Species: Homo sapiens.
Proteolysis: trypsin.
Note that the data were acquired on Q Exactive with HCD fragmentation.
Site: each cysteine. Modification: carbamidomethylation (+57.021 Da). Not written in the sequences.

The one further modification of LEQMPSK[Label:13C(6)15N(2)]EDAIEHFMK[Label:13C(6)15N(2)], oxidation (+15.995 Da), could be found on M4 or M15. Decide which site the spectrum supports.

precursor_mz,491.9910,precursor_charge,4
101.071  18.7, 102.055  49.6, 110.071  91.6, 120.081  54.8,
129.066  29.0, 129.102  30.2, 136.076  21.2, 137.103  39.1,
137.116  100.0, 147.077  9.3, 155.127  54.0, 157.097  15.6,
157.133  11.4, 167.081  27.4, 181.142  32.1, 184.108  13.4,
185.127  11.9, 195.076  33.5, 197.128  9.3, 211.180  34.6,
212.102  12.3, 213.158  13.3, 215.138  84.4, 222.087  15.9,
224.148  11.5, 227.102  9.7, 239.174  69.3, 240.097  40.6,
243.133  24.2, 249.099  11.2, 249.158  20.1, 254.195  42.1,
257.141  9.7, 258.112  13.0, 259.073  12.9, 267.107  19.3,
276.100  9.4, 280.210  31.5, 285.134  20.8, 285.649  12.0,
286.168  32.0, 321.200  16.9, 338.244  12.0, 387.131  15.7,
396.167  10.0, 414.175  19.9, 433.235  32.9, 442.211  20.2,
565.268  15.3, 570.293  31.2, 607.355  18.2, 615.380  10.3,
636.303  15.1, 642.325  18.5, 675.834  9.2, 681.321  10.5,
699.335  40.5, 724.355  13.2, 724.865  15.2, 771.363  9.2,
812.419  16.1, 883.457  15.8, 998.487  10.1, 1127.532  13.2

The ion evidence from y2 at 286.168, y3 at 433.235 and y5 at 699.335 matches a modified M4 and not a modification on M15. Site = M4; peptide = LEQM[Oxidation]PSK[Label:13C(6)15N(2)]EDAIEHFMK[Label:13C(6)15N(2)].

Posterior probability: 0.99
Marked peaks: y1-H2O (137.116), imm H (110.071), a2 (215.138), imm F (120.081), y1 (155.127), imm E (102.055), y5 (699.335), y3 (433.235), y2 (286.168), y4 (570.293), b2 (243.133), int EHF (414.175), imm Q (101.071), int PSK[Label:13C(6)15N(2)] (321.200), y6 (812.419), y7 (883.457), int PSK[Label:13C(6)15N(2)]ED (565.268), int PSK[Label:13C(6)15N(2)]EDA (636.303), y12^2 (724.355), y9 (1127.532), y4^2 (285.649), y5-H2O (681.321), y8 (998.487), int EHF-H2O (396.167), y11^2 (675.834)